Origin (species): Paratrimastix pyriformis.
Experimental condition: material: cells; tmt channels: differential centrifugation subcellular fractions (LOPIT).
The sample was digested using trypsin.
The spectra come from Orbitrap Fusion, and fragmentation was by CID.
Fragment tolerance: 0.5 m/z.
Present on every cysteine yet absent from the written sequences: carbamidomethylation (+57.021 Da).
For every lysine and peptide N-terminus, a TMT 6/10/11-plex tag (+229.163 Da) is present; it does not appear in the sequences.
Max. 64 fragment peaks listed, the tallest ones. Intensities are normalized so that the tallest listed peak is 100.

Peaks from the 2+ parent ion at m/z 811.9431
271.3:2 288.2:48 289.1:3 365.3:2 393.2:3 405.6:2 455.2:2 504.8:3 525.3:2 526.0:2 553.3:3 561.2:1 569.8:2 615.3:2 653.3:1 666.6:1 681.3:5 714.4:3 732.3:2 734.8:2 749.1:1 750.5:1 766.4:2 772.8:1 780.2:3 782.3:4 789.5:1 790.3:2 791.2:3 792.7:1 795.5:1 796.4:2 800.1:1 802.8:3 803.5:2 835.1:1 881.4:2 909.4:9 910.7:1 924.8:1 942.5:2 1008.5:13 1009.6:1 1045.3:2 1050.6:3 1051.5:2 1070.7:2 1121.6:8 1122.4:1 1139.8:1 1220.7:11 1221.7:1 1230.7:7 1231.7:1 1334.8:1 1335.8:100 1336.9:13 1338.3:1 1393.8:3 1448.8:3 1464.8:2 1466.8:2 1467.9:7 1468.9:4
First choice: YCQEVVLVDIR - confident, 99%
Elemental formula: C69[13C]4H120N17[15N]O21S
Precursor error: +1.0 ppm
Backbone bonds with an ion: 9 of 10
From protein: Cullin 1 (PAPYR_2292, A0ABQ8UQZ9)
Order taken from the database: E4-V5
Fragment assignments: y2-NH3 271.3, y2 288.2, a1 365.3, b1 393.2, b2 553.3, y5 615.3, b3 681.3, y6 714.4, a4 782.3, b5 909.4, b6 1008.5, b6 M+1 1009.6, y9 1070.7, b7 1121.6, b8 1220.7, b8 M+1 1221.7, y10 1230.7, y10 M+1 1231.7, b9 1335.8, b9 M+1 1336.9, b10 1448.8